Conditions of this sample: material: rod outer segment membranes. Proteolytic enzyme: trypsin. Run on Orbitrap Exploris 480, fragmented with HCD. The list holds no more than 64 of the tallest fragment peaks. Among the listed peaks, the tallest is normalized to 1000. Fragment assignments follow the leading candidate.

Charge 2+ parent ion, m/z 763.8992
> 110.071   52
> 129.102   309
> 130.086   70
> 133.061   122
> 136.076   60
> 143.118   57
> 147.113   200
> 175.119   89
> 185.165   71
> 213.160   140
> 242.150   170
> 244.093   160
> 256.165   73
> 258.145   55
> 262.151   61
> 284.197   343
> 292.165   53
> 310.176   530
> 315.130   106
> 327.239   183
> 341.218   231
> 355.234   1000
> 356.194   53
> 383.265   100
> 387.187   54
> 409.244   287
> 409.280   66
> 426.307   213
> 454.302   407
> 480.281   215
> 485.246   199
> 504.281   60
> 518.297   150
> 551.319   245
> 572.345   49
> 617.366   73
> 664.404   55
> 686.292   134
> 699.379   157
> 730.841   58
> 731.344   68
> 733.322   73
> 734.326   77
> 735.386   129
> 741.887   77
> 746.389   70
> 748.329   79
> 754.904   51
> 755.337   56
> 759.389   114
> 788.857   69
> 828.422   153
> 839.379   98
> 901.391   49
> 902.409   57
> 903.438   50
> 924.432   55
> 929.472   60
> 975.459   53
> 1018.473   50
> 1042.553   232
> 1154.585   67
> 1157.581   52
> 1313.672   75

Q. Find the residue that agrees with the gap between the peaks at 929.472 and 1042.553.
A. The interval measures 113.081 and matches leucine or isoleucine (L/I), residue mass 113.084.

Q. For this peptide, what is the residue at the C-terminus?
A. It is arginine (R).

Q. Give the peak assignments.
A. y1 = 175.119, y8 = 929.472, y9 = 1042.553, y10 = 1157.581, y12 = 1313.672, y13++ = 735.386, b5 = 485.246, b7 = 699.379, b8 = 828.422, b11 = 1154.585, y3-NH3 = 356.194, parent-H2O++ = 754.904

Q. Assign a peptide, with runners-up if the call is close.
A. GRGVDLTEPTQPTR, secure

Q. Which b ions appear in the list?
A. b5, b7, b8 and b11.